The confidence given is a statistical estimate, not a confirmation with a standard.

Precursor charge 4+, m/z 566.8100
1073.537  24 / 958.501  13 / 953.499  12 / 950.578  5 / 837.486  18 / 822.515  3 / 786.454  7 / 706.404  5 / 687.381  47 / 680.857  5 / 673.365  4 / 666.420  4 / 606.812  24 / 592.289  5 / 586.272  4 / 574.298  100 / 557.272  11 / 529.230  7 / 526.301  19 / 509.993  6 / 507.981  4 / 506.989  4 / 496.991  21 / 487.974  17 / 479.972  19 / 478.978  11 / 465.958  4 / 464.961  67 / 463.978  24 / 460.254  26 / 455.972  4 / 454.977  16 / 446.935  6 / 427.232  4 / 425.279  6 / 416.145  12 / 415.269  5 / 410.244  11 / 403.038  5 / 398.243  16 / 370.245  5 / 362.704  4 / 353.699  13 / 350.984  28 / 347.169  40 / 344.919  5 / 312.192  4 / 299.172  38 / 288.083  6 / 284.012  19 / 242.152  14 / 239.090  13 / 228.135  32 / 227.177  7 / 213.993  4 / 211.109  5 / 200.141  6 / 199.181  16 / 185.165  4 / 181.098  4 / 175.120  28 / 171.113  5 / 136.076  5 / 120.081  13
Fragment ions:
175.120  y1
347.169  y3
460.254  y4
574.298  y5
687.381  y6
786.454  y7
958.501  y9
1073.537  y10
228.135  b2
299.172  b3
398.243  b4
526.301  b5
837.486  b8
950.578  b9
557.272  y5-NH3
592.289  y11-H2O^2
211.109  b2-NH3
200.141  a2
370.245  a4
171.113  internal AV
199.181  internal LI-CO
227.177  internal LI
242.152  internal LQ
288.083  internal DGD
312.192  internal PTL
416.145  internal QDGD
425.279  internal PTLI
427.232  internal QAVQ
666.420  internal PTLILQ
Top candidate: VQAVQPTLILQDGDVINLGDR
P(correct): 90%
Molecular formula: C98H166N28O33
Calculated mass: 2263.2172 Da
Precursor mass error: -2.8 ppm
Matched intensity: 57%
Backbone bonds with an ion: 14 of 20
Protein: Acyl-coenzyme A thioesterase MBLAC2 (MBLAC2, Q68D91)
Organism: Homo sapiens
Precursor neutral mass: 2263.211 Da
Stretches of unproven order: V1-Q2, P6-L8, L10-Q11, G13-D14, G19-D20

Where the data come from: Taxonomy: Homo sapiens. Proteins were subjected to digestion with trypsin. Dissociation method: HCD.